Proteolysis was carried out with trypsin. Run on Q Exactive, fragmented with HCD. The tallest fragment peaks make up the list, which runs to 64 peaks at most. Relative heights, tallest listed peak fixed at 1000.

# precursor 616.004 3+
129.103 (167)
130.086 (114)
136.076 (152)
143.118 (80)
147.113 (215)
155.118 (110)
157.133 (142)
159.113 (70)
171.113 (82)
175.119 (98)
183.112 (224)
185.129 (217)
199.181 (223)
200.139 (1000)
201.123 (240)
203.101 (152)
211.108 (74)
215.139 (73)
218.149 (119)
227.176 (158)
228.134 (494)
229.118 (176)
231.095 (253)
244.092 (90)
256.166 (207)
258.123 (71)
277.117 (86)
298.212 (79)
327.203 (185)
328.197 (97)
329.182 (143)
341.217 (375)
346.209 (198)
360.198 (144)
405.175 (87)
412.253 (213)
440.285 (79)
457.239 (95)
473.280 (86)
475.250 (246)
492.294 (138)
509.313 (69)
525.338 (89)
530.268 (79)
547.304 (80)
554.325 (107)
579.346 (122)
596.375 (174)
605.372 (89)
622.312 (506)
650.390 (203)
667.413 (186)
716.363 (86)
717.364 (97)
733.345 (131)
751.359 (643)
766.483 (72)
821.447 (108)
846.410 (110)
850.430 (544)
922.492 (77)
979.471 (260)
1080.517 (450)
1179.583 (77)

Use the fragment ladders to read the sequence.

For the precursor at m/z 616.004 in charge state 3+, the neutral mass is 1844.990 Da.

y series, reading in from the C-terminus, initial value water plus a proton (19.018):
y1 147.113: +128.095 = K
y2 218.149: +71.036 = A
y3 346.209: +128.060 = Q
y4 475.250: +129.041 = E
y5 622.312: +147.062 = F
y6 751.359: +129.047 = E
y7 850.430: +99.071 = V
y8 979.471: +129.041 = E
y9 1080.517: +101.046 = T
y10 1179.583: +99.066 = V
Interval from the last y ion to the full peptide (MH+): 666.41 = residues not identified by this step

b ladder, read from the N-terminal end, beginning with a proton (1.007):
b2 228.134: +227.127 = a gap consistent with A + R, or L/I + N, or Q + V
b3 341.217: +113.083 = L/I
b4 412.253: +71.036 = A
b5 525.338: +113.085 = L/I
b6 596.375: +71.037 = A
b7 667.413: +71.038 = A
b8 766.483: +99.070 = V

From these steps alone: <gap 227.127>LALAAVTEVEFEQAK. L stands for leucine or isoleucine, which have the same mass.

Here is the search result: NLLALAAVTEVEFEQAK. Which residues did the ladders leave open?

NL accounts for the 227.127 gap (calc. 227.127).
Peptide mass: 1844.988 Da (calculated).

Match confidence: very high
Fragment ions: y1 147.113; y2 218.149; y3 346.209; y4 475.250; y5 622.312; y6 751.359; y7 850.430; y8 979.471; y9 1080.517; y10 1179.583; b2 228.134; b3 341.217; b4 412.253; b5 525.338; b6 596.375; b7 667.413; b8 766.483; y1-H2O 129.103; y1-NH3 130.086; y2-NH3 201.123; y3-H2O 328.197; y3-NH3 329.182; y4-H2O 457.239; y6-H2O 733.345; b2-NH3 211.108; b6-NH3 579.346; b7-NH3 650.390; a2 200.139; internal AV-CO 143.118; internal LA-CO 157.133; internal AV 171.113; internal LA 185.129; internal LL-CO 199.181; internal TE-CO 203.101; internal LL 227.176; internal EV 229.118; internal TE 231.095; internal ALA 256.166; internal EF 277.117; internal LLA 298.212; internal ALAA 327.203; internal FEQ 405.175